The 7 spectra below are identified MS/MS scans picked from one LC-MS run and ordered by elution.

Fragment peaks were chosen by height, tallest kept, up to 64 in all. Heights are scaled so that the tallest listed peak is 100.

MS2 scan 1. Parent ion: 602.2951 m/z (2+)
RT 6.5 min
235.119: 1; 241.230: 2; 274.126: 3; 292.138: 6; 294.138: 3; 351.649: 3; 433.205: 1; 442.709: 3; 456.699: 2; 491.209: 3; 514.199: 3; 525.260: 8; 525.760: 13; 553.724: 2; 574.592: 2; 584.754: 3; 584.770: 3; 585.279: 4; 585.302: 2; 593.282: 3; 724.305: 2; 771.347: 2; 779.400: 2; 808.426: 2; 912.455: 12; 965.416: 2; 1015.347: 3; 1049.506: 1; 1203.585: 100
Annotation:
| m/z | ion |
|---|---|
| 585.302 | y6 |
| 912.455 | y9 |
| 1049.506 | y10 |
| 525.260 | y10 2+ |
| 292.138 | b3 |
| 274.126 | b3-H2O |
| 593.282 | parent-H2O 2+ |
| 1203.585 | parent |
Suggested sequence: GPHPTEPGANAR
Confidence: 90%
PTMs: none
Formula: C50H78N18O17
Mass error: -3.0 ppm
Intensity explained: 69%
From protein: 3-hydroxy-3-methylglutaryl-coenzyme A reductase 2 (HMG2, P12684)

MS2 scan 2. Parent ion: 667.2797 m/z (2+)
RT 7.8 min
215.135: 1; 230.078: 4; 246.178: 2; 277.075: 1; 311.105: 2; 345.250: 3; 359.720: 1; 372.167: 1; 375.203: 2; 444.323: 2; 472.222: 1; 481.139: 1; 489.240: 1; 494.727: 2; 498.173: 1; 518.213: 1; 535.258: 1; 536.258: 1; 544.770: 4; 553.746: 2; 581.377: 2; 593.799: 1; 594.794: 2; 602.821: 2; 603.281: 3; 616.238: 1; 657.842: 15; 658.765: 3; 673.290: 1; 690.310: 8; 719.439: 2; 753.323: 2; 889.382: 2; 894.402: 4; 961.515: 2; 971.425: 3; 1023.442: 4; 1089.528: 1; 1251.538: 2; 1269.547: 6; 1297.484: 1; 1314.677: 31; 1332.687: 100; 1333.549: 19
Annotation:
| m/z | ion |
|---|---|
| 489.240 | y4 |
| 603.281 | y5 |
| 690.310 | y6 |
| 894.402 | y8 |
| 1023.442 | y9 |
| 311.105 | b2 |
| 673.290 | y6-NH3 |
| 658.765 | parent-NH3 2+ |
| 1333.549 | parent |
Suggested sequence: YM(+15.99)EGFSNNNNK
Confidence: 90%
PTMs: oxidation on M2
Formula: C55H80N16O21S
Mass error: +3.3 ppm
Intensity explained: 18%
From protein: Serine/threonine-protein kinase KSP1 (KSP1, P38691)

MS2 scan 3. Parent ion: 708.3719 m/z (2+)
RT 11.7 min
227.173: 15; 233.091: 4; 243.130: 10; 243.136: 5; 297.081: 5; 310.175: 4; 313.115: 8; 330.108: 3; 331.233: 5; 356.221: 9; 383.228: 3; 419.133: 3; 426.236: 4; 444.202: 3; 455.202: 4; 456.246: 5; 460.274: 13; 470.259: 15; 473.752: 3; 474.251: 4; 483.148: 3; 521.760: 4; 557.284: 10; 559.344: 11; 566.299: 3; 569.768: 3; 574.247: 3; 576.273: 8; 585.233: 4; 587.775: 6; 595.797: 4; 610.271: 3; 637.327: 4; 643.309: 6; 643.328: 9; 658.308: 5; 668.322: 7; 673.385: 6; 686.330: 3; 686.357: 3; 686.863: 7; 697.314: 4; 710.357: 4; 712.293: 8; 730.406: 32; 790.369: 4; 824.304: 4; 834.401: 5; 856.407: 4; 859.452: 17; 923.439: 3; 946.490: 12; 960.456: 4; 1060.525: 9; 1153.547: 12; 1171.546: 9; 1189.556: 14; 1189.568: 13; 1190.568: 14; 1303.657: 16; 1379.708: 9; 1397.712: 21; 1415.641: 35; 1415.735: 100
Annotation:
| m/z | ion |
|---|---|
| 331.233 | y3 |
| 460.274 | y4 |
| 559.344 | y5 |
| 673.385 | y6 |
| 730.406 | y7 |
| 859.452 | y8 |
| 946.490 | y9 |
| 473.752 | y9 2+ |
| 1060.525 | y10 |
| 1189.568 | y11 |
| 227.173 | b2 |
| 356.221 | b3 |
| 470.259 | b4 |
| 557.284 | b5 |
| 686.330 | b6 |
| 521.760 | y10-H2O 2+ |
| 1171.546 | y11-H2O |
| 643.309 | y12-NH3 2+ |
| 668.322 | b6-H2O |
| 1415.735 | parent |
| 456.246 | int NVEL |
| 1190.568 | y11 isotope |
Suggested sequence: IIENSEGNVELAK
Confidence: 99%
PTMs: none
Formula: C60H102N16O23
Mass error: -0.8 ppm
Intensity explained: 54%
From protein: Nucleoporin NUP157 (NUP157, P40064)

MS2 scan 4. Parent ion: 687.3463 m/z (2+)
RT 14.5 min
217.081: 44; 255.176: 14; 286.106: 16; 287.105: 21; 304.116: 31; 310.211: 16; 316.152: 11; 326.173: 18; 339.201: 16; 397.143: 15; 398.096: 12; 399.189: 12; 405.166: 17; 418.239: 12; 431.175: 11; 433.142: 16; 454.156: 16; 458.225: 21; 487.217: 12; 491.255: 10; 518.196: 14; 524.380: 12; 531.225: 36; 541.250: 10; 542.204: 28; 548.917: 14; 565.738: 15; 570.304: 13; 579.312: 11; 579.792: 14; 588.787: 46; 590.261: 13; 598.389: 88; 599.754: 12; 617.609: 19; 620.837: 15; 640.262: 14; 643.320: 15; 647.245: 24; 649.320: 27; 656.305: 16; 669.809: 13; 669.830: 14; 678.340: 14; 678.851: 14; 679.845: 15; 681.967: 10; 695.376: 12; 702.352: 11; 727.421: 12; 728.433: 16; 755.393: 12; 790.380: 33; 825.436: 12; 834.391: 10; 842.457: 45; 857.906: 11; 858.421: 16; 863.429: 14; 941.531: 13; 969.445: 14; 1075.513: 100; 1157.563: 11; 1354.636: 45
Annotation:
| m/z | ion |
|---|---|
| 598.389 | y5 |
| 727.421 | y6 |
| 842.457 | y7 |
| 941.531 | y8 |
| 579.312 | y10 2+ |
| 217.081 | b2 |
| 304.116 | b3 |
| 647.245 | b6 |
| 825.436 | y7-NH3 |
| 570.304 | y10-H2O 2+ |
| 286.106 | b3-H2O |
| 678.340 | parent-H2O 2+ |
| 316.152 | int SEV |
| 339.201 | int PLQ |
| 431.175 | int SEVD |
Suggested sequence: SESEVDEPLQLK
Confidence: 90%
PTMs: none
Formula: C58H96N14O24
Mass error: +4.3 ppm
Intensity explained: 29%
From protein: Bile pigment transporter 1 (BPT1, P14772)

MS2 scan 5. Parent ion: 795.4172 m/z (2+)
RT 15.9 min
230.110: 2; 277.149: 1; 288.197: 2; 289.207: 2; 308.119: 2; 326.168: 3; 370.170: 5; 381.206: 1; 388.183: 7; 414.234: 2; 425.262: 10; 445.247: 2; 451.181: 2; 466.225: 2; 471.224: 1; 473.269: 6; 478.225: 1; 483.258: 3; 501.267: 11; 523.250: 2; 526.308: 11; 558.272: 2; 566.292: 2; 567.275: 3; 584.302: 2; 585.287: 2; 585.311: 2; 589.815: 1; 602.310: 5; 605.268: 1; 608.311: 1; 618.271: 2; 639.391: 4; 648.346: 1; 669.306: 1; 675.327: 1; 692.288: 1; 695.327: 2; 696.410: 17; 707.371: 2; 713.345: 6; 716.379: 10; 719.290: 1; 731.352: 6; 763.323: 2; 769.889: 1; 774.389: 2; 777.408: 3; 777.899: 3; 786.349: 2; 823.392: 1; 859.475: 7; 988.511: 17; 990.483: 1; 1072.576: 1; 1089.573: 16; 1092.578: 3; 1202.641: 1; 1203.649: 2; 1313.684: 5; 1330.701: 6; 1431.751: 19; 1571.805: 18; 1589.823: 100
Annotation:
| m/z | ion |
|---|---|
| 288.197 | y2 |
| 425.262 | y3 |
| 526.308 | y4 |
| 639.391 | y5 |
| 696.410 | y6 |
| 859.475 | y7 |
| 988.511 | y8 |
| 1089.573 | y9 |
| 1202.641 | y10 |
| 1330.701 | y11 |
| 1431.751 | y12 |
| 716.379 | y12 2+ |
| 388.183 | b4 |
| 501.267 | b5 |
| 602.310 | b6 |
| 731.352 | b7 |
| 1313.684 | y11-NH3 |
| 707.371 | y12-H2O 2+ |
| 370.170 | b4-H2O |
| 483.258 | b5-H2O |
| 584.302 | b6-H2O |
| 585.287 | b6-NH3 |
| 713.345 | b7-H2O |
| 473.269 | a5 |
| 1589.823 | parent |
| 230.110 | int TQ |
| 414.234 | int ATQL |
| 451.181 | int TEYG |
| 1203.649 | y10 isotope |
Suggested sequence: SATQLTEYGLTHLR
Confidence: 99%
PTMs: none
Formula: C69H112N20O23
Mass error: -0.7 ppm
Intensity explained: 78%
From protein: Uncharacterized protein YGL082W (YGL082W, P53155)

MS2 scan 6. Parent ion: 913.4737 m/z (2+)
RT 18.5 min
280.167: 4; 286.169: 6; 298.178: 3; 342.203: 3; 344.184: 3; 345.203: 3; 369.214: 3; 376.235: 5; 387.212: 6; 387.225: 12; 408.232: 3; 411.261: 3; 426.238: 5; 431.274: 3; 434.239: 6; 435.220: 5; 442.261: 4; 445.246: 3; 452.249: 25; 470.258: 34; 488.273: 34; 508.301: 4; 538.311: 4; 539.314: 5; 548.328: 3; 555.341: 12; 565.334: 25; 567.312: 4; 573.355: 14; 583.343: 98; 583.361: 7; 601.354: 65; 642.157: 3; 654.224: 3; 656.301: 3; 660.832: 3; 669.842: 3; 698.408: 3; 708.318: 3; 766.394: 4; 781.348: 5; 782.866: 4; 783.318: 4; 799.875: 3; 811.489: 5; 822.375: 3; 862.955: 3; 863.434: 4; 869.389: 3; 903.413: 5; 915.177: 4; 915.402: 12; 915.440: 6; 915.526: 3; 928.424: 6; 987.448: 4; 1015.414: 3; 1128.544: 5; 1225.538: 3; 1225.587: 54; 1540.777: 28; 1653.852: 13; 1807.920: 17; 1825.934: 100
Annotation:
| m/z | ion |
|---|---|
| 928.424 | y7 |
| 1128.544 | y9 |
| 1225.587 | y10 |
| 669.842 | y11 2+ |
| 1540.777 | y13 |
| 1653.852 | y14 |
| 862.955 | y15 2+ |
| 387.225 | b4 |
| 488.273 | b5 |
| 601.354 | b6 |
| 698.408 | b7 |
| 811.489 | b8 |
| 660.832 | y11-H2O 2+ |
| 369.214 | b4-H2O |
| 470.258 | b5-H2O |
| 583.343 | b6-H2O |
| 1825.934 | parent |
| 280.167 | int PIS-H2O |
| 298.178 | int PIS |
| 411.261 | int LPIS |
Suggested sequence: TAITTLPISNM(+15.99)EYLSR
Confidence: 99%
PTMs: oxidation on M11
Formula: C79H132N20O27S
Mass error: +2.0 ppm
Intensity explained: 65%
From protein: Lysophosphatidic acid:oleoyl-CoA acyltransferase 1 (LOA1, Q06508)

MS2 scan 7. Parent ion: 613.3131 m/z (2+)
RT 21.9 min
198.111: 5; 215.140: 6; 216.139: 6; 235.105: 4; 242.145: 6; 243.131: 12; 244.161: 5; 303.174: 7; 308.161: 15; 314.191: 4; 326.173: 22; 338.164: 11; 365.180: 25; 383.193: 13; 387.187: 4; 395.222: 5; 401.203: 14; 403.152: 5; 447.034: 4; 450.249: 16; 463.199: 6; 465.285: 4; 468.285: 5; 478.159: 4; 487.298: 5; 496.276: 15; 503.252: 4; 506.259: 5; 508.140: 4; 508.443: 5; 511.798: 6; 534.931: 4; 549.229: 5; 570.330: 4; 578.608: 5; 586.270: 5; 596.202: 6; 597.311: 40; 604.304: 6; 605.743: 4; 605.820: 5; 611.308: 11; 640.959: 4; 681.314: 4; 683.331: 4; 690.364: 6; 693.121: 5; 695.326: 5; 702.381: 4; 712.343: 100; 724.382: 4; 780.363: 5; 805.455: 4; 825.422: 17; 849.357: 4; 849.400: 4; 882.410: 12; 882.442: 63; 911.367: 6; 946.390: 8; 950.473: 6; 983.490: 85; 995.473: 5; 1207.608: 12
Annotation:
| m/z | ion |
|---|---|
| 303.174 | y3 |
| 450.249 | y4 |
| 597.311 | y5 |
| 712.343 | y6 |
| 825.422 | y7 |
| 882.442 | y8 |
| 983.490 | y9 |
| 243.131 | b2 |
| 401.203 | b4 |
| 695.326 | y6-NH3 |
| 326.173 | b3-H2O |
| 383.193 | b4-H2O |
| 496.276 | b5-H2O |
| 611.308 | b6-H2O |
| 215.140 | a2 |
| 604.304 | parent-H2O 2+ |
| 387.187 | int TGLD |
Suggested sequence: EITGLDFFGAR
Confidence: 99%
PTMs: none
Formula: C56H84N14O17
Mass error: -1.8 ppm
Intensity explained: 61%
From protein: Vacuolar protein sorting-associated protein 8 (VPS8, P39702)

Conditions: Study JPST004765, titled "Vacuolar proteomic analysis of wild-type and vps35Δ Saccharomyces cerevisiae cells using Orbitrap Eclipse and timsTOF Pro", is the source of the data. The origin of the sample is Saccharomyces cerevisiae. Conditions of this sample: strain: BY4741; material: isolated vacuoles; genotype: wild type; time: stationary phase. The protease used was trypsin.